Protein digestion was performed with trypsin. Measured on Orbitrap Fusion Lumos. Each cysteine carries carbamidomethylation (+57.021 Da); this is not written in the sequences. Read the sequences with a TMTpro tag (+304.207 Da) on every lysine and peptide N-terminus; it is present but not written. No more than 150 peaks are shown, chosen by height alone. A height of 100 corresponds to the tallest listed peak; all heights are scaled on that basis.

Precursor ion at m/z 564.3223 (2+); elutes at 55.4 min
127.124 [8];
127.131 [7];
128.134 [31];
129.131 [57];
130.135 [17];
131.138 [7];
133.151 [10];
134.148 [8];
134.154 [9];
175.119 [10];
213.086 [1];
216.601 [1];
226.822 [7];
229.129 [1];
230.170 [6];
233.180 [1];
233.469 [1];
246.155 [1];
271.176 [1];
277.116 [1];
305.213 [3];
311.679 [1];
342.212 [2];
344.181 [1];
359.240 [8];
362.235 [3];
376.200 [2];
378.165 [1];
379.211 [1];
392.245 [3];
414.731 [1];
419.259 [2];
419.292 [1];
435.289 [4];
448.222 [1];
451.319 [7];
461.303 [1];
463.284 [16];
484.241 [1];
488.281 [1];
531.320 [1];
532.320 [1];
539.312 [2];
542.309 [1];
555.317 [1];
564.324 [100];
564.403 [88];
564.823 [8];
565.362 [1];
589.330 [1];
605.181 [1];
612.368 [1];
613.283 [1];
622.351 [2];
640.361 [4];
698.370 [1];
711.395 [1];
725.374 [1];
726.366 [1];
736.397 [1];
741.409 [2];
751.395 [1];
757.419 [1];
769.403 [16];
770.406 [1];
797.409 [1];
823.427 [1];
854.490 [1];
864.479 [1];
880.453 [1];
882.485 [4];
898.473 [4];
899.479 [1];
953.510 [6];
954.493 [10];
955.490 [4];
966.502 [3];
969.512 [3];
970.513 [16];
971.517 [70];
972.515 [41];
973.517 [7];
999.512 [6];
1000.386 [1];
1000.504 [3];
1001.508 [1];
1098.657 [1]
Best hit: SFTELAR (confident, 99%)
Modifications: only the fixed ones
Elemental formula: C44[13C]7H83N11[15N]2O15
Theoretical neutral mass: 1126.6307 Da
Mass error: -0.6 ppm
Intensity explained: 50%
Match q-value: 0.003
Precursor neutral mass: 1126.630 Da
Residues whose order the peaks leave open: none
Ion assignments: 127.12 (tag reporter), 127.13 (tag reporter), 128.13 (tag reporter), 129.13 (tag reporter), 130.14 (tag reporter), 131.14 (tag reporter), 133.15 (tag reporter), 134.15 (tag reporter), 134.15 (tag reporter), 175.12 (y(1)), 229.13 (y(2)-NH3), 246.16 (y(2)), 305.21 (intact tag), 342.21 (y(3)-NH3), 344.18 (TEL internal), 359.24 (y(3)), 378.17 (FTE internal), 392.25 (b(1)), 488.28 (y(4)), 539.31 (b(2)), 555.32 (parent-H2O^2), 564.32 (parent^2), 564.82 (parent^2+i), 589.33 (y(5)), 612.37 (a(3)), 622.35 (b(3)-H2O), 640.36 (b(3)), 736.40 (y(6)), 741.41 (a(4)), 751.40 (b(4)-H2O), 769.40 (b(4)), 770.41 (b(4)+i), 854.49 (a(5)), 864.48 (b(5)-H2O), 882.49 (b(5))